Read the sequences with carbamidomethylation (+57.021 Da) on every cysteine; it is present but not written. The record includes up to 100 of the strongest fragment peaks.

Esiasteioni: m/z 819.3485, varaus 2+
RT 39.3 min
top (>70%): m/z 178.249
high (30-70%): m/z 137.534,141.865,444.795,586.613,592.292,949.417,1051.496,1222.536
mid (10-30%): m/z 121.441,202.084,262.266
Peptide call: SNNTGNTGNADSGSWR - 60%
Fragment annotation:
949.417,y9
592.292,y5
202.084,b2

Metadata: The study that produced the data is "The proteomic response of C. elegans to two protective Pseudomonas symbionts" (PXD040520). The sample was obtained from Caenorhabditis elegans. The sample: material: whole body; genotype: wild type; treatment: Pseudomonas lurida MYb11; time: 12 h post L4 (young adult); medium: peptone-free medium plates. The proteins were cleaved with trypsin. Fragmentation: HCD; instrument: Orbitrap Fusion Lumos.